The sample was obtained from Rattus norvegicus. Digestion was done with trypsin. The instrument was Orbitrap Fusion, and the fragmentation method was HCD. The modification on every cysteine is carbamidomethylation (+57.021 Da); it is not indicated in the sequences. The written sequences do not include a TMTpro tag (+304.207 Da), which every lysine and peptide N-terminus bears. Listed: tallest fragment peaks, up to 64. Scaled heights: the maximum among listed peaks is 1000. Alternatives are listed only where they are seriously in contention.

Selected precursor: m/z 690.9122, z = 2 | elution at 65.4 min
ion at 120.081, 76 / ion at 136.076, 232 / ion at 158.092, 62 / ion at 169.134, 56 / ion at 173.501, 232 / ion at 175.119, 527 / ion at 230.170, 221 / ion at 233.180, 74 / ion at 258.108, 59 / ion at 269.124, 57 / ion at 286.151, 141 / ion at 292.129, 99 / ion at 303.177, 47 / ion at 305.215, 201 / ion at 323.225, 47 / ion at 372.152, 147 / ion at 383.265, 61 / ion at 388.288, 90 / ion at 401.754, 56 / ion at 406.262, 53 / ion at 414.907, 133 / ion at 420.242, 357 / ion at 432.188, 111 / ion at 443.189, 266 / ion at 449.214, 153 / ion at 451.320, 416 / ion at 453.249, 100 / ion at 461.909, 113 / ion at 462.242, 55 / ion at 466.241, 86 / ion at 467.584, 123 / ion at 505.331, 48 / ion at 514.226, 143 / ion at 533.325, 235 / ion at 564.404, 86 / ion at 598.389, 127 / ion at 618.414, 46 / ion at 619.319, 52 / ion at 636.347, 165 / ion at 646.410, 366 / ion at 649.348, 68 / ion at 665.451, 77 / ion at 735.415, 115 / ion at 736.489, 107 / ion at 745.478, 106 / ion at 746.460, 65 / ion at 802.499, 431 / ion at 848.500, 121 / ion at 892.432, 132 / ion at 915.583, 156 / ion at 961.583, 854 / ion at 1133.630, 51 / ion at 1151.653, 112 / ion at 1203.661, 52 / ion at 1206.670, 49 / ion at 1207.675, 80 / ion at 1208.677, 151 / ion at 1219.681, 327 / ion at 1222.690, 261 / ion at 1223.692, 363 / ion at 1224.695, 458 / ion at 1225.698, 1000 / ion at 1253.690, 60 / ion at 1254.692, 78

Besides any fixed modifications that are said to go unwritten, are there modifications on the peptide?
No modification to report.

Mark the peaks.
{"175.119": "y(1) +R", "303.177": "y(2) +Q", "466.241": "y(3) +Y", "636.347": "y(5) +GI", "735.415": "y(6) +V", "848.500": "y(7) +L", "961.583": "y(8) +L", "420.242": "b(1) +D", "533.325": "b(2) +L", "646.410": "b(3) +L", "745.478": "b(4) +V", "802.499": "b(5) +G", "915.583": "b(6) +I", "158.092": "y(1)-NH3", "286.151": "y(2)-NH3", "449.214": "y(3)-NH3", "619.319": "y(5)-NH3", "505.331": "a(2)", "618.414": "a(3)", "383.265": "int. LLVG", "136.076": "Y immonium", "305.215": "cleaved tag"}

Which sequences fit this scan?
DLLVGIYQR
ID confidence: very strong, 99%
Not ruled out: none in contention

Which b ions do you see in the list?
b1, b2, b3, b4, b5 and b6.